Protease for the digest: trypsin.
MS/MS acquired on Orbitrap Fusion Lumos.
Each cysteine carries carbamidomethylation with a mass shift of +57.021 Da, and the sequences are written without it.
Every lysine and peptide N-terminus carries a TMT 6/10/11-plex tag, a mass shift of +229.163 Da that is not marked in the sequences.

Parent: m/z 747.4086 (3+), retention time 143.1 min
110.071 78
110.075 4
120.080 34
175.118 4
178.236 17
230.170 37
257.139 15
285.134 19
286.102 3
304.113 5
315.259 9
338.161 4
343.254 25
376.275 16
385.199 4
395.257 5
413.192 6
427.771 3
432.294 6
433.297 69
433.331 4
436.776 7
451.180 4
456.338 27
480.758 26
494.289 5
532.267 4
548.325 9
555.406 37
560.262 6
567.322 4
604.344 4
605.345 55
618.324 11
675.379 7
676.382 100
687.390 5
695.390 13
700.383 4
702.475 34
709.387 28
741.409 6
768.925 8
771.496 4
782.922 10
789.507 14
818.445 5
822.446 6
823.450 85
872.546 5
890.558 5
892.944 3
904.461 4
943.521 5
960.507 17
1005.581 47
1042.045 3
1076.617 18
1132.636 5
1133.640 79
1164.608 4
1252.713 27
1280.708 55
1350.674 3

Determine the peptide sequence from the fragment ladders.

At charge 3+, a precursor m/z of 747.4086 gives a neutral mass of 2239.204 Da.

y-ion series, C-terminus onward, starting at 19.018 (water plus a proton):
y1 376.275: +357.257 = K(+229.16)
y2 433.297: +57.022 = G
y3 548.325: +115.028 = D
y4 605.345: +57.020 = G
y5 676.382: +71.037 = A
y6 823.450: +147.068 = F
y7 960.507: +137.057 = H
y9 1164.608: +204.101 = a gap (could be F + G, in either order)
y? 1350.674: +186.066 = a gap (could be W, or A + D, or E + G, in either order)
Subtract the last y ion from the whole peptide (MH+): 889.54 = a stretch that the mass alone does not identify

For the b series, read from the N-terminus and start from a proton (1.007):
b1 343.254: +342.247 = L/I with the terminal +229.16
b2 456.338: +113.084 = L/I
b3 555.406: +99.068 = V
b4 702.475: +147.069 = F
b5 789.507: +87.032 = S
b6 890.558: +101.051 = T
b7 1005.581: +115.023 = D
b8 1076.617: +71.036 = A
b9 1133.640: +57.023 = G
b10 1280.708: +147.068 = F

Answer: the peptide is LLVFSTDAGFHFAGDGK, with calculated mass 2239.204 Da. The masses do not tell L from I, so that choice is not read from the ladders.

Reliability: confident, 99%
Peak annotations:
y1	376.275
y2	433.297
y3	548.325
y4	605.345
y5	676.382
y6	823.450
y7	960.507
y7²⁺	480.758
y9	1164.608
y10²⁺	618.324
y11	1350.674
y15²⁺	892.944
b1	343.254
b2	456.338
b3	555.406
b4	702.475
b5	789.507
b6	890.558
b7	1005.581
b8	1076.617
b9	1133.640
b10	1280.708
b11²⁺	709.387
b12²⁺	782.922
b13²⁺	818.445
b15²⁺	904.461
b5-H2O	771.496
b6-H2O	872.546
b11-H2O²⁺	700.383
a1	315.259
a10	1252.713
parent-H2O³⁺	741.409
internal FH-CO	257.139
internal FH	285.134
internal STD-H2O	286.102
internal STD	304.113
internal AGFH	413.192
internal FSTD	451.180
immonium H	110.071
immonium F	120.080
cleaved tag	230.170